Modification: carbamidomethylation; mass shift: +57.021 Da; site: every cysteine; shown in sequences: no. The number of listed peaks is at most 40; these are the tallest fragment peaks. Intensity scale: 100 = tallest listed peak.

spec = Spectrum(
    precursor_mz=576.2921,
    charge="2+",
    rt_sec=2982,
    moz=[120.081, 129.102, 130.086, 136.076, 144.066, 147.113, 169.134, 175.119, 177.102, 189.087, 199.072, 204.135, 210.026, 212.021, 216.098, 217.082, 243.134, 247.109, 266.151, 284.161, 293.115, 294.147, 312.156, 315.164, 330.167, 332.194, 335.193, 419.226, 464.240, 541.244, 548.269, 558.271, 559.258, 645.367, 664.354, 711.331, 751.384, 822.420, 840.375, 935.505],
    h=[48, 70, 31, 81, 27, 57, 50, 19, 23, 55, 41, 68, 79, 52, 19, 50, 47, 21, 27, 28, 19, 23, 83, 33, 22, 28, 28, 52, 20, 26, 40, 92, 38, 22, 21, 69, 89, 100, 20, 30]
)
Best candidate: DTLASTVESTK (very high)
Mods: none | Theoretical neutral mass: 1150.5717 Da | Error: -1.8 ppm | Bonds covered: 7 of 10 | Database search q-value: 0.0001 | Measured neutral mass: 1150.570 Da
Fragment annotation: 129.102 -> y1-H2O, 130.086 -> y1-NH3, 147.113 -> y1, 189.087 -> a2, 199.072 -> b2-H2O, 217.082 -> b2, 312.156 -> b3-H2O, 330.167 -> b3, 335.193 -> y3, 464.240 -> y4, 664.354 -> y6, 751.384 -> y7, 822.420 -> y8, 935.505 -> y9

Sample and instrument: The sample was obtained from Bombyx mori. Recorded for this sample: material: whole animal; time: egg, freshly laid (white); stage: egg. The protein sample was treated with trypsin for digestion. Recorded with HCD fragmentation (instrument: Orbitrap Exploris 480).